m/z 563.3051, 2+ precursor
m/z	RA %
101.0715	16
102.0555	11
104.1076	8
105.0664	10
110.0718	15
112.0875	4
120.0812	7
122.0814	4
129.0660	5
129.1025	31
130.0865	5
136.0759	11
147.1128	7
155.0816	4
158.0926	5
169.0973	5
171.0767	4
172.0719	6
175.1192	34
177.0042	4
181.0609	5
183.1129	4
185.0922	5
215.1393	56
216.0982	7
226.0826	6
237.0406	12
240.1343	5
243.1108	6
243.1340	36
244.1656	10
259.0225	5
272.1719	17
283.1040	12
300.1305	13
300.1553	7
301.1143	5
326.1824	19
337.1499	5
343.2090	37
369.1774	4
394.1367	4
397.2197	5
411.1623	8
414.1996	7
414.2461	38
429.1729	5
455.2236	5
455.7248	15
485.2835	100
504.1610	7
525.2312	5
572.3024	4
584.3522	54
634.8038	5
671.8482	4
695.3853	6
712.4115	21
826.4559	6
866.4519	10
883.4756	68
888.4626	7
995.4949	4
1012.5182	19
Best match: IEGNQVAAPAR - very strong
PTMs: none
Formula: C47H80N16O16
Precursor error: +1.6 ppm
Intensity explained: 71%
Backbone bonds with an ion: 9 of 10
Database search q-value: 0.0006
Measured neutral mass: 1124.596 Da
Peak labels: 175.1192: y1, 343.2090: y3, 414.2461: y4, 485.2835: y5, 584.3522: y6, 712.4115: y7, 826.4559: y8, 883.4756: y9, 1012.5182: y10, 243.1340: b2, 300.1553: b3, 414.1996: b4, 158.0926: y1-NH3, 326.1824: y3-NH3, 397.2197: y4-NH3, 695.3853: y7-NH3, 866.4519: y9-NH3, 995.4949: y10-NH3, 525.2312: b5-NH3, 215.1393: a2, 169.0973: internal AP, 172.0719: internal GN, 240.1343: internal AAP, 243.1108: internal NQ, 283.1040: internal EGN-H2O, 300.1305: internal GNQ, 301.1143: internal EGN, 429.1729: internal EGNQ, 101.0715: imm(Q), 102.0555: imm(E), 112.0875: imm(R-NH3)

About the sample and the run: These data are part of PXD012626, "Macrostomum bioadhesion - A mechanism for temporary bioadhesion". Biological source: Macrostomum lignano. Proteins were cut into peptides with trypsin. Fragmentation by HCD; spectra measured on Q Exactive.